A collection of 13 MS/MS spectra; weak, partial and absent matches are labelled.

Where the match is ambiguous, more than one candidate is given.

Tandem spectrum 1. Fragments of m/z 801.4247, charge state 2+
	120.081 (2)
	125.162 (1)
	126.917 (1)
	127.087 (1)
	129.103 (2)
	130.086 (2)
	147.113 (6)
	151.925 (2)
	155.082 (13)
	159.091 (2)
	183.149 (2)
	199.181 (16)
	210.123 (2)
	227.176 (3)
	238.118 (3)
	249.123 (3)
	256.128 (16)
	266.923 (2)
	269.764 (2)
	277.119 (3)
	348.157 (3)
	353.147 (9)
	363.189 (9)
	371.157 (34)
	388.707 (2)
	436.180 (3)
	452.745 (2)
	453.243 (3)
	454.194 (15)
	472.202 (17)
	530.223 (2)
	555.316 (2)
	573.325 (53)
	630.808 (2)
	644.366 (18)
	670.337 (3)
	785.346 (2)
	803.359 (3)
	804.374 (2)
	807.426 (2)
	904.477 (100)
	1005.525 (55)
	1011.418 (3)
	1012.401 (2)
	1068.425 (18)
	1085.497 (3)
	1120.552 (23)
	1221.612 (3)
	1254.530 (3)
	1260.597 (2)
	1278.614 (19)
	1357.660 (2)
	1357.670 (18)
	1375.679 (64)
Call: LIPGTN(deam)TPYAPLSEK (prob. 99%)
Theoretical neutral mass: 1600.8348 Da
Precursor mass error: +0.0 ppm
Protein: Uncharacterized protein LOC113497545 (LOC113497545, A0A7E5VXD0)
Species: Trichoplusia ni
Precursor neutral mass: 1600.835 Da
Annotation:
	120.081 (2) "unassigned"
	125.162 (1) "unassigned"
	126.917 (1) "unassigned"
	127.087 (1) "int(PG-28)"
	129.103 (2) "y1-18"
	130.086 (2) "y1-17"
	147.113 (6) "y1"
	151.925 (2) "unassigned"
	155.082 (13) "int(PG)"
	159.091 (2) "unassigned"
	183.149 (2) "unassigned"
	199.181 (16) "a2"
	210.123 (2) "unassigned"
	227.176 (3) "b2"
	238.118 (3) "int(PGT-18)"
	249.123 (3) "unassigned"
	256.128 (16) "int(PGT)"
	266.923 (2) "unassigned"
	269.764 (2) "unassigned"
	277.119 (3) "unassigned"
	348.157 (3) "unassigned"
	353.147 (9) "unassigned"
	363.189 (9) "y3"
	371.157 (34) "int(PGTN(deam))"
	388.707 (2) "unassigned"
	436.180 (3) "unassigned"
	452.745 (2) "y8^2"
	453.243 (3) "y8^2 isotope"
	454.194 (15) "unassigned"
	472.202 (17) "int(PGTN(deam)T)"
	530.223 (2) "unassigned"
	555.316 (2) "y5-18"
	573.325 (53) "y5"
	630.808 (2) "y12-18^2"
	644.366 (18) "y6"
	670.337 (3) "unassigned"
	785.346 (2) "unassigned"
	803.359 (3) "unassigned"
	804.374 (2) "unassigned"
	807.426 (2) "y7"
	904.477 (100) "y8"
	1005.525 (55) "y9"
	1011.418 (3) "unassigned"
	1012.401 (2) "unassigned"
	1068.425 (18) "unassigned"
	1085.497 (3) "unassigned"
	1120.552 (23) "y10"
	1221.612 (3) "y11"
	1254.530 (3) "unassigned"
	1260.597 (2) "unassigned"
	1278.614 (19) "y12"
	1357.660 (2) "y13-18"
	1357.670 (18) "unassigned"
	1375.679 (64) "y13"

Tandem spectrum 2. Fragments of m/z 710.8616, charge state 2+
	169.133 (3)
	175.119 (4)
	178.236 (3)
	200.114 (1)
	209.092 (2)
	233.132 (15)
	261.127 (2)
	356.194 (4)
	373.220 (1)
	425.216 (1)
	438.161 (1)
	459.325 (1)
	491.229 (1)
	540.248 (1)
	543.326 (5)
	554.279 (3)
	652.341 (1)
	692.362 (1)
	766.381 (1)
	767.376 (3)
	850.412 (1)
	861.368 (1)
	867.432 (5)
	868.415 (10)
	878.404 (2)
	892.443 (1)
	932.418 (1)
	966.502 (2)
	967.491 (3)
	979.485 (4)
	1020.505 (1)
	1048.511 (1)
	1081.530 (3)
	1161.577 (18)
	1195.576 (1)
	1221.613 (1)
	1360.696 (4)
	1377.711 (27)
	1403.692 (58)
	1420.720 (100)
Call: (carb)-RLESGYEAVPTR (prob. 40%)
Precursor neutral mass: 1419.709 Da
Annotation:
	169.133 (3) "unassigned"
	175.119 (4) "y1"
	178.236 (3) "unassigned"
	200.114 (1) "b1"
	209.092 (2) "unassigned"
	233.132 (15) "unassigned"
	261.127 (2) "unassigned"
	356.194 (4) "y3-17"
	373.220 (1) "y3"
	425.216 (1) "b3-17"
	438.161 (1) "unassigned"
	459.325 (1) "unassigned"
	491.229 (1) "unassigned"
	540.248 (1) "unassigned"
	543.326 (5) "y5"
	554.279 (3) "unassigned"
	652.341 (1) "unassigned"
	692.362 (1) "unassigned"
	766.381 (1) "unassigned"
	767.376 (3) "unassigned"
	850.412 (1) "a7"
	861.368 (1) "b7-17"
	867.432 (5) "unassigned"
	868.415 (10) "unassigned"
	878.404 (2) "b7"
	892.443 (1) "unassigned"
	932.418 (1) "b8-17"
	966.502 (2) "unassigned"
	967.491 (3) "unassigned"
	979.485 (4) "y9"
	1020.505 (1) "a9"
	1048.511 (1) "b9"
	1081.530 (3) "unassigned"
	1161.577 (18) "unassigned"
	1195.576 (1) "unassigned"
	1221.613 (1) "y11"
	1360.696 (4) "unassigned"
	1377.711 (27) "unassigned"
	1403.692 (58) "unassigned"
	1420.720 (100) "precursor"

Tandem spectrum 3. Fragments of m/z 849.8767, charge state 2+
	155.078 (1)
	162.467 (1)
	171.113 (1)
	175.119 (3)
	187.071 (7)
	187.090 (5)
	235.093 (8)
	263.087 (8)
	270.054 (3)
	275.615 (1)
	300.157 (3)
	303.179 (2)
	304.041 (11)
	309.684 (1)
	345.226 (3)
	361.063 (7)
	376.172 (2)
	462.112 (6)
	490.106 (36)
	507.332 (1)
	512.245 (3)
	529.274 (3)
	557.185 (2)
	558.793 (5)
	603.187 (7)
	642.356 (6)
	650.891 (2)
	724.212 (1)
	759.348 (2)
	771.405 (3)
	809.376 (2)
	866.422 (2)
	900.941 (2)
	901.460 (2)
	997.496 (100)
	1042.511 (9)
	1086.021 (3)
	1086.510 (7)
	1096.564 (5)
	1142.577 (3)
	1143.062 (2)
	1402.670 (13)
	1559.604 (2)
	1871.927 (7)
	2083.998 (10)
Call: C(pyrocam)C(cam)GELVPEELPEQR (prob. 90%)
Theoretical neutral mass: 1697.7389 Da
Precursor mass error: -0.0 ppm
Precursor neutral mass: 1697.739 Da
Annotation:
	155.078 (1) "unassigned"
	162.467 (1) "unassigned"
	171.113 (1) "unassigned"
	175.119 (3) "y1"
	187.071 (7) "int(GE)"
	187.090 (5) "unassigned"
	235.093 (8) "unassigned"
	263.087 (8) "unassigned"
	270.054 (3) "unassigned"
	275.615 (1) "unassigned"
	300.157 (3) "int(GEL)"
	303.179 (2) "y2"
	304.041 (11) "b2"
	309.684 (1) "unassigned"
	345.226 (3) "unassigned"
	361.063 (7) "b3"
	376.172 (2) "unassigned"
	462.112 (6) "a4"
	490.106 (36) "b4"
	507.332 (1) "unassigned"
	512.245 (3) "y4-17"
	529.274 (3) "y4"
	557.185 (2) "unassigned"
	558.793 (5) "unassigned"
	603.187 (7) "b5"
	642.356 (6) "y5"
	650.891 (2) "unassigned"
	724.212 (1) "unassigned"
	759.348 (2) "unassigned"
	771.405 (3) "y6"
	809.376 (2) "unassigned"
	866.422 (2) "unassigned"
	900.941 (2) "unassigned"
	901.460 (2) "unassigned"
	997.496 (100) "y8"
	1042.511 (9) "unassigned"
	1086.021 (3) "unassigned"
	1086.510 (7) "unassigned"
	1096.564 (5) "y9"
	1142.577 (3) "unassigned"
	1143.062 (2) "unassigned"
	1402.670 (13) "unassigned"
	1559.604 (2) "unassigned"
	1871.927 (7) "unassigned"
	2083.998 (10) "unassigned"

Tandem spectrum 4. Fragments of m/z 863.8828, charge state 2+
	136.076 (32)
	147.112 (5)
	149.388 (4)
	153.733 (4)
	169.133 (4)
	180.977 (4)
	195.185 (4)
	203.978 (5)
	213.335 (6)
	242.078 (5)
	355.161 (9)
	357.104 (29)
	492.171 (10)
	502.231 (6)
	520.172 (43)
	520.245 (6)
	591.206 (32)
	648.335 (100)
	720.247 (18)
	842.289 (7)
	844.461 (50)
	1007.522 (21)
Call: SN(-nh3)GDYAEYPVPEQFK (prob. 70%)
Precursor neutral mass: 1725.751 Da
Annotation:
	136.076 (32) "imm(Y)"
	147.112 (5) "y1"
	149.388 (4) "unassigned"
	153.733 (4) "unassigned"
	169.133 (4) "unassigned"
	180.977 (4) "unassigned"
	195.185 (4) "unassigned"
	203.978 (5) "unassigned"
	213.335 (6) "unassigned"
	242.078 (5) "b3"
	355.161 (9) "int(PEQ)"
	357.104 (29) "b4"
	492.171 (10) "a5"
	502.231 (6) "int(PEQF)"
	520.172 (43) "b5"
	520.245 (6) "unassigned"
	591.206 (32) "b6"
	648.335 (100) "y5"
	720.247 (18) "b7"
	842.289 (7) "unassigned"
	844.461 (50) "y7"
	1007.522 (21) "y8"

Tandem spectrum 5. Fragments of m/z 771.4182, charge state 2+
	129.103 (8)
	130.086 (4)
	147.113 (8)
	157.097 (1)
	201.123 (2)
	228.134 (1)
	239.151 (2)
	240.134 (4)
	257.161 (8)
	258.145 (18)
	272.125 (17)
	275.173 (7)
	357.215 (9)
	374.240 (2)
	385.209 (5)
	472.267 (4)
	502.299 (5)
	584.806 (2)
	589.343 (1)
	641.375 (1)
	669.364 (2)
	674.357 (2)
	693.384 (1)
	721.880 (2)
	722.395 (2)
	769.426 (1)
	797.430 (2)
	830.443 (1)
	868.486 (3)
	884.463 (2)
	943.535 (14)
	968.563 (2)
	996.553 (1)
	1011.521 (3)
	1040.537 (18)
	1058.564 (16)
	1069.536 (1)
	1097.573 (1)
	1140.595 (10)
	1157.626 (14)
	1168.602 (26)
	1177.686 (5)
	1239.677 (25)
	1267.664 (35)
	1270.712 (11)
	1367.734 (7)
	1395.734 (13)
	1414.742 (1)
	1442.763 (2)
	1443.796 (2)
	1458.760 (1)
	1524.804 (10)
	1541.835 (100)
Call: VGDIVDIRGN(deam)GAVQK (prob. 98%)
Theoretical neutral mass: 1540.8209 Da
Precursor mass error: +0.6 ppm
Precursor neutral mass: 1540.822 Da
Annotation:
	129.103 (8) "a2"
	130.086 (4) "y1-17"
	147.113 (8) "y1"
	157.097 (1) "b2"
	201.123 (2) "unassigned"
	228.134 (1) "int(VQ)"
	239.151 (2) "unassigned"
	240.134 (4) "unassigned"
	257.161 (8) "y2-18"
	258.145 (18) "y2-17"
	272.125 (17) "b3"
	275.173 (7) "y2"
	357.215 (9) "y3-17"
	374.240 (2) "y3"
	385.209 (5) "b4"
	472.267 (4) "y9^2"
	502.299 (5) "y5"
	584.806 (2) "b12^2"
	589.343 (1) "unassigned"
	641.375 (1) "unassigned"
	669.364 (2) "unassigned"
	674.357 (2) "y7"
	693.384 (1) "y13^2"
	721.880 (2) "y14^2"
	722.395 (2) "unassigned"
	769.426 (1) "unassigned"
	797.430 (2) "unassigned"
	830.443 (1) "y8"
	868.486 (3) "b8"
	884.463 (2) "unassigned"
	943.535 (14) "y9"
	968.563 (2) "unassigned"
	996.553 (1) "unassigned"
	1011.521 (3) "unassigned"
	1040.537 (18) "b10"
	1058.564 (16) "y10"
	1069.536 (1) "unassigned"
	1097.573 (1) "b11"
	1140.595 (10) "y11-17"
	1157.626 (14) "y11"
	1168.602 (26) "b12"
	1177.686 (5) "unassigned"
	1239.677 (25) "a13"
	1267.664 (35) "b13"
	1270.712 (11) "y12"
	1367.734 (7) "y13-18"
	1395.734 (13) "b14"
	1414.742 (1) "unassigned"
	1442.763 (2) "y14"
	1443.796 (2) "unassigned"
	1458.760 (1) "unassigned"
	1524.804 (10) "unassigned"
	1541.835 (100) "precursor"

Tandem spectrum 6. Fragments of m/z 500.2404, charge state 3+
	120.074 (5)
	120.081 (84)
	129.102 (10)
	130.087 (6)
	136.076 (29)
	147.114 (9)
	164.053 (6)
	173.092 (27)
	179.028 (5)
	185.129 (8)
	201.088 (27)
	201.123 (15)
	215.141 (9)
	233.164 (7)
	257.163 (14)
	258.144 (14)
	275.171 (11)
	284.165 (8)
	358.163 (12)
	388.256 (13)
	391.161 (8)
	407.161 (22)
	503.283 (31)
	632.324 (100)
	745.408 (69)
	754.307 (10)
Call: AEYDQFLEDLQK (prob. 99%)
Theoretical neutral mass: 1497.6987 Da
Precursor mass error: +0.4 ppm
Precursor neutral mass: 1497.699 Da
Specificity: one end was not made by the enzyme
Annotation:
	120.074 (5) "unassigned"
	120.081 (84) "imm(F)"
	129.102 (10) "y1-18"
	130.087 (6) "y1-17"
	136.076 (29) "imm(Y)"
	147.114 (9) "y1"
	164.053 (6) "unassigned"
	173.092 (27) "a2"
	179.028 (5) "unassigned"
	185.129 (8) "unassigned"
	201.088 (27) "b2"
	201.123 (15) "unassigned"
	215.141 (9) "unassigned"
	233.164 (7) "unassigned"
	257.163 (14) "y2-18"
	258.144 (14) "y2-17"
	275.171 (11) "y2"
	284.165 (8) "unassigned"
	358.163 (12) "int(LED)"
	388.256 (13) "y3"
	391.161 (8) "int(DQF)"
	407.161 (22) "unassigned"
	503.283 (31) "y4"
	632.324 (100) "y5"
	745.408 (69) "y6"
	754.307 (10) "b6"

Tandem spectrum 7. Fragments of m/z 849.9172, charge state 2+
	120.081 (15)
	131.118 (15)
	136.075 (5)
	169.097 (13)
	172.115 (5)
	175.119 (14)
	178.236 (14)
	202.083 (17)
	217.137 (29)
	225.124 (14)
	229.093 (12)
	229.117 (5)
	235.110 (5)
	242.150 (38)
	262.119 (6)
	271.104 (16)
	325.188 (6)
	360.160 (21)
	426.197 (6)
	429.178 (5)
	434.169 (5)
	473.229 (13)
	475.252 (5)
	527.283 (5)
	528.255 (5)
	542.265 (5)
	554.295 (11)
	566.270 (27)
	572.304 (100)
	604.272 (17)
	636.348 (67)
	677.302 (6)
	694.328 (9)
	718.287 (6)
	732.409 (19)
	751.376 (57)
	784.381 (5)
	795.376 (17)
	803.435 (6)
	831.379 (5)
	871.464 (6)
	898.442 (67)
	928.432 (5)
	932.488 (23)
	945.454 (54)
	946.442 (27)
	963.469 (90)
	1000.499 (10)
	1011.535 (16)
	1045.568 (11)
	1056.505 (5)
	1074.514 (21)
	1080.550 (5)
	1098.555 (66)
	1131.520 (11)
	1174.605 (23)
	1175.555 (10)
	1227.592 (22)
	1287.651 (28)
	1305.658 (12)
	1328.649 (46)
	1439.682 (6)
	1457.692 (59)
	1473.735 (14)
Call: LQETESLFN(deam)SNLFR (prob. 98%)
Theoretical neutral mass: 1697.8261 Da
Precursor mass error: -3.7 ppm
Protein: Nucleolar protein 6 (LOC113493779, A0A7E5VH03)
Species: Trichoplusia ni
Precursor neutral mass: 1697.820 Da
Annotation:
	120.081 (15) "imm(F)"
	131.118 (15) "unassigned"
	136.075 (5) "unassigned"
	169.097 (13) "unassigned"
	172.115 (5) "unassigned"
	175.119 (14) "y1"
	178.236 (14) "unassigned"
	202.083 (17) "unassigned"
	217.137 (29) "unassigned"
	225.124 (14) "b2-17"
	229.093 (12) "unassigned"
	229.117 (5) "unassigned"
	235.110 (5) "unassigned"
	242.150 (38) "b2"
	262.119 (6) "unassigned"
	271.104 (16) "unassigned"
	325.188 (6) "unassigned"
	360.160 (21) "unassigned"
	426.197 (6) "unassigned"
	429.178 (5) "unassigned"
	434.169 (5) "unassigned"
	473.229 (13) "unassigned"
	475.252 (5) "unassigned"
	527.283 (5) "unassigned"
	528.255 (5) "unassigned"
	542.265 (5) "unassigned"
	554.295 (11) "unassigned"
	566.270 (27) "unassigned"
	572.304 (100) "unassigned"
	604.272 (17) "unassigned"
	636.348 (67) "y5"
	677.302 (6) "unassigned"
	694.328 (9) "unassigned"
	718.287 (6) "unassigned"
	732.409 (19) "unassigned"
	751.376 (57) "y6"
	784.381 (5) "b7-17"
	795.376 (17) "unassigned"
	803.435 (6) "unassigned"
	831.379 (5) "unassigned"
	871.464 (6) "unassigned"
	898.442 (67) "y7"
	928.432 (5) "unassigned"
	932.488 (23) "unassigned"
	945.454 (54) "unassigned"
	946.442 (27) "unassigned"
	963.469 (90) "unassigned"
	1000.499 (10) "unassigned"
	1011.535 (16) "y8"
	1045.568 (11) "unassigned"
	1056.505 (5) "unassigned"
	1074.514 (21) "unassigned"
	1080.550 (5) "y9-18"
	1098.555 (66) "y9"
	1131.520 (11) "unassigned"
	1174.605 (23) "unassigned"
	1175.555 (10) "unassigned"
	1227.592 (22) "y10"
	1287.651 (28) "unassigned"
	1305.658 (12) "unassigned"
	1328.649 (46) "y11"
	1439.682 (6) "y12-18"
	1457.692 (59) "y12"
	1473.735 (14) "unassigned"

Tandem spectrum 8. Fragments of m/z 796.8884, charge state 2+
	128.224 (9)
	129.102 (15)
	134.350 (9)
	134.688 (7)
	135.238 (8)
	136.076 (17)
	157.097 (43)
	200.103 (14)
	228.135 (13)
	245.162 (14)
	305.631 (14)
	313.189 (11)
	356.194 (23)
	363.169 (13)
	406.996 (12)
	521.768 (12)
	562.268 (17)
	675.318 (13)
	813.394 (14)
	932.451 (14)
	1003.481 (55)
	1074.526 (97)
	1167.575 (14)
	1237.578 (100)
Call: (carb)-LAQYAAQLEHYDK (prob. 80%)
Precursor neutral mass: 1591.762 Da
Annotation:
	128.224 (9) "unassigned"
	129.102 (15) "a1"
	134.350 (9) "unassigned"
	134.688 (7) "unassigned"
	135.238 (8) "unassigned"
	136.076 (17) "imm(Y)"
	157.097 (43) "b1"
	200.103 (14) "int(AQ)"
	228.135 (13) "b2"
	245.162 (14) "unassigned"
	305.631 (14) "unassigned"
	313.189 (11) "int(AQL)"
	356.194 (23) "b3"
	363.169 (13) "int(AQY)"
	406.996 (12) "unassigned"
	521.768 (12) "unassigned"
	562.268 (17) "y4"
	675.318 (13) "unassigned"
	813.394 (14) "unassigned"
	932.451 (14) "y7"
	1003.481 (55) "y8"
	1074.526 (97) "y9"
	1167.575 (14) "unassigned"
	1237.578 (100) "y10"

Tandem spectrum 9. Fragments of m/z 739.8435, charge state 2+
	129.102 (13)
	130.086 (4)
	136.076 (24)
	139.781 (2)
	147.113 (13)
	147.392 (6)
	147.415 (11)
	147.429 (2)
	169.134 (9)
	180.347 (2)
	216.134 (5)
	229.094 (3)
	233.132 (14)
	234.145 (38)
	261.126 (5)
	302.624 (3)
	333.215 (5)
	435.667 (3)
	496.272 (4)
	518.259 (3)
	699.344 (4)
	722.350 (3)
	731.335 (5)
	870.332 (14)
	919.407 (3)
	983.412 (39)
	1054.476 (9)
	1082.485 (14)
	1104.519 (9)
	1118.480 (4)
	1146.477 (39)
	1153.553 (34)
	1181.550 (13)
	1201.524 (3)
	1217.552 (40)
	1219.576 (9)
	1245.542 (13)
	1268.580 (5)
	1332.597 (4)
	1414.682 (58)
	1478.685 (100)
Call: M(ox)LNTNEELYVSK plus a sodium ion in place of a proton (+21.982 Da), site not determined (prob. 90%)
Protein: Antichymotrypsin-2-like isoform X1 (LOC113492637, A0A7E5VCJ0)
Species: Trichoplusia ni
Precursor neutral mass: 1477.672 Da
Annotation:
	129.102 (13) "y1-18"
	130.086 (4) "y1-17"
	136.076 (24) "imm(Y)"
	139.781 (2) "unassigned"
	147.113 (13) "y1"
	147.392 (6) "unassigned"
	147.415 (11) "unassigned"
	147.429 (2) "unassigned"
	169.134 (9) "unassigned"
	180.347 (2) "unassigned"
	216.134 (5) "y2-18"
	229.094 (3) "unassigned"
	233.132 (14) "a2"
	234.145 (38) "y2"
	261.126 (5) "b2"
	302.624 (3) "unassigned"
	333.215 (5) "y3"
	435.667 (3) "unassigned"
	496.272 (4) "y4"
	518.259 (3) "unassigned"
	699.344 (4) "unassigned"
	722.350 (3) "unassigned"
	731.335 (5) "precursor-17^2"
	870.332 (14) "b7"
	919.407 (3) "unassigned"
	983.412 (39) "b8"
	1054.476 (9) "unassigned"
	1082.485 (14) "b9-64"
	1104.519 (9) "y9"
	1118.480 (4) "a9"
	1146.477 (39) "b9"
	1153.553 (34) "unassigned"
	1181.550 (13) "b10-64"
	1201.524 (3) "y10-17"
	1217.552 (40) "a10"
	1219.576 (9) "unassigned"
	1245.542 (13) "b10"
	1268.580 (5) "b11-64"
	1332.597 (4) "unassigned"
	1414.682 (58) "unassigned"
	1478.685 (100) "precursor"

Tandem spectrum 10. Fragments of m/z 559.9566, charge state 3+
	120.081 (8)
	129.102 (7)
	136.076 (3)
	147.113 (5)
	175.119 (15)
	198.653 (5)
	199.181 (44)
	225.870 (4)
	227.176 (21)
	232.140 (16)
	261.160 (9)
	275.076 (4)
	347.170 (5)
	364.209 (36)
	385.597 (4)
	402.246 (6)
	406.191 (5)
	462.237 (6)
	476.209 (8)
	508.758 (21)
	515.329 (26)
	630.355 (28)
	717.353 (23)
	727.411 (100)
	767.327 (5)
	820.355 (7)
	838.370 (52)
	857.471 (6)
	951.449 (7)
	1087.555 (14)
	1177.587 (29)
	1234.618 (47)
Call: LQN(deam)GHSEALPDIQVR (prob. 95%)
Theoretical neutral mass: 1676.8482 Da
Precursor mass error: -0.1 ppm
Precursor neutral mass: 1676.848 Da
Annotation:
	120.081 (8) "unassigned"
	129.102 (7) "unassigned"
	136.076 (3) "unassigned"
	147.113 (5) "unassigned"
	175.119 (15) "y1"
	198.653 (5) "unassigned"
	199.181 (44) "unassigned"
	225.870 (4) "unassigned"
	227.176 (21) "unassigned"
	232.140 (16) "unassigned"
	261.160 (9) "unassigned"
	275.076 (4) "unassigned"
	347.170 (5) "unassigned"
	364.209 (36) "y6^2"
	385.597 (4) "unassigned"
	402.246 (6) "y3"
	406.191 (5) "unassigned"
	462.237 (6) "unassigned"
	476.209 (8) "unassigned"
	508.758 (21) "unassigned"
	515.329 (26) "y4"
	630.355 (28) "y5"
	717.353 (23) "unassigned"
	727.411 (100) "y6"
	767.327 (5) "b7"
	820.355 (7) "b8-18"
	838.370 (52) "b8"
	857.471 (6) "unassigned"
	951.449 (7) "b9"
	1087.555 (14) "unassigned"
	1177.587 (29) "unassigned"
	1234.618 (47) "unassigned"

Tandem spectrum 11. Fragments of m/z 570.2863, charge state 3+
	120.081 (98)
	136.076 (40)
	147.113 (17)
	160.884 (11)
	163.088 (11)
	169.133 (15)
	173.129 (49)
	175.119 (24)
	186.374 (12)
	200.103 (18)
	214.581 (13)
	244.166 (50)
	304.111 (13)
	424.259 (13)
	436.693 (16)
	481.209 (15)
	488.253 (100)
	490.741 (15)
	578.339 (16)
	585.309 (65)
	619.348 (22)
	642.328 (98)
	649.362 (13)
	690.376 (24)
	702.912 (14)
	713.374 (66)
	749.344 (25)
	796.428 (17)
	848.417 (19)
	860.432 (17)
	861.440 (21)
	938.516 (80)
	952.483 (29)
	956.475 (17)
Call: AQAYDTVVFAGPPPM(ox)K with an M+1 precursor (prob. 90%)
Theoretical neutral mass: 1706.8338 Da
Precursor neutral mass: 1707.837 Da (M+1 peak)
Annotation:
	120.081 (98) "imm(F)"
	136.076 (40) "imm(Y)"
	147.113 (17) "y1"
	160.884 (11) "unassigned"
	163.088 (11) "unassigned"
	169.133 (15) "unassigned"
	173.129 (49) "unassigned"
	175.119 (24) "unassigned"
	186.374 (12) "unassigned"
	200.103 (18) "b2"
	214.581 (13) "unassigned"
	244.166 (50) "unassigned"
	304.111 (13) "unassigned"
	424.259 (13) "unassigned"
	436.693 (16) "unassigned"
	481.209 (15) "unassigned"
	488.253 (100) "y4"
	490.741 (15) "unassigned"
	578.339 (16) "unassigned"
	585.309 (65) "y5"
	619.348 (22) "unassigned"
	642.328 (98) "y6"
	649.362 (13) "y7-64"
	690.376 (24) "unassigned"
	702.912 (14) "unassigned"
	713.374 (66) "unassigned"
	749.344 (25) "b7"
	796.428 (17) "unassigned"
	848.417 (19) "b8"
	860.432 (17) "y8"
	861.440 (21) "y8 isotope"
	938.516 (80) "unassigned"
	952.483 (29) "unassigned"
	956.475 (17) "unassigned"

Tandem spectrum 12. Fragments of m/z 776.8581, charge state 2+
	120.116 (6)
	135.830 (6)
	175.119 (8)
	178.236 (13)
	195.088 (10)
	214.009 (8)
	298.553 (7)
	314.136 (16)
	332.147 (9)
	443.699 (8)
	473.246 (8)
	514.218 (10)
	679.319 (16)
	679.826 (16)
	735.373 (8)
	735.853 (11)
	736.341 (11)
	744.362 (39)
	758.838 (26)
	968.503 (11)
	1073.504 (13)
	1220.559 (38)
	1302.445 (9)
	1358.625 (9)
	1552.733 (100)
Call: GHHFEQQTNPSNR with an M+1 precursor (prob. 90%)
Theoretical neutral mass: 1550.6975 Da
Precursor neutral mass: 1551.702 Da (M+1 peak)
Annotation:
	120.116 (6) "unassigned"
	135.830 (6) "unassigned"
	175.119 (8) "y1"
	178.236 (13) "unassigned"
	195.088 (10) "b2"
	214.009 (8) "unassigned"
	298.553 (7) "unassigned"
	314.136 (16) "b3-18"
	332.147 (9) "b3"
	443.699 (8) "unassigned"
	473.246 (8) "y4"
	514.218 (10) "unassigned"
	679.319 (16) "y11^2"
	679.826 (16) "y11^2 isotope"
	735.373 (8) "unassigned"
	735.853 (11) "unassigned"
	736.341 (11) "unassigned"
	744.362 (39) "unassigned"
	758.838 (26) "unassigned"
	968.503 (11) "unassigned"
	1073.504 (13) "y9"
	1220.559 (38) "y10"
	1302.445 (9) "unassigned"
	1358.625 (9) "unassigned"
	1552.733 (100) "unassigned"

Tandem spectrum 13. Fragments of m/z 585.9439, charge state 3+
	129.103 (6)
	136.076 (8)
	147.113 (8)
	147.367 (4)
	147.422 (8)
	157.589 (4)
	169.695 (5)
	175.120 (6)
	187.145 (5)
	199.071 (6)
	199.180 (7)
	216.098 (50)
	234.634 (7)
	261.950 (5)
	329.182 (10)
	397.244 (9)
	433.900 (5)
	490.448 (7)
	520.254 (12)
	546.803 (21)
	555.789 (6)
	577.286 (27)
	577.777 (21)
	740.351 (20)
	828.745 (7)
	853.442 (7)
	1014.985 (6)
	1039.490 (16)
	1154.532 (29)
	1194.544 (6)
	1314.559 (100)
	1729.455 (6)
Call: TNLIC(cam)N(deam)GEIYNC(cam)KR (prob. 90%)
Theoretical neutral mass: 1754.8080 Da
Precursor mass error: +1.1 ppm
Protein: Asparagine synthetase [glutamine-hydrolyzing] (LOC113495260, A0A7E5VN03)
Species: Trichoplusia ni
Precursor neutral mass: 1754.810 Da
Annotation:
	129.103 (6) "unassigned"
	136.076 (8) "imm(Y)"
	147.113 (8) "unassigned"
	147.367 (4) "unassigned"
	147.422 (8) "unassigned"
	157.589 (4) "unassigned"
	169.695 (5) "unassigned"
	175.120 (6) "y1"
	187.145 (5) "unassigned"
	199.071 (6) "b2-17"
	199.180 (7) "unassigned"
	216.098 (50) "b2"
	234.634 (7) "unassigned"
	261.950 (5) "unassigned"
	329.182 (10) "b3"
	397.244 (9) "unassigned"
	433.900 (5) "unassigned"
	490.448 (7) "unassigned"
	520.254 (12) "y8^2"
	546.803 (21) "unassigned"
	555.789 (6) "unassigned"
	577.286 (27) "y4"
	577.777 (21) "y9^2"
	740.351 (20) "y5"
	828.745 (7) "unassigned"
	853.442 (7) "y6"
	1014.985 (6) "unassigned"
	1039.490 (16) "y8"
	1154.532 (29) "y9"
	1194.544 (6) "unassigned"
	1314.559 (100) "y10"
	1729.455 (6) "unassigned"

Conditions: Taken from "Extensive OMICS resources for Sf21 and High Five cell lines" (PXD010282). The study's record names Spodoptera frugiperda and Trichoplusia ni. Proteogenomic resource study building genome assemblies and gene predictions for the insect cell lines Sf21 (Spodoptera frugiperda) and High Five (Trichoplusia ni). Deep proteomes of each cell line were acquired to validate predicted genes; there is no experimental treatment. Peptides were produced with trypsin as the protease. Fragment m/z values are singly charged equivalents where a charge could be assigned, and as recorded otherwise.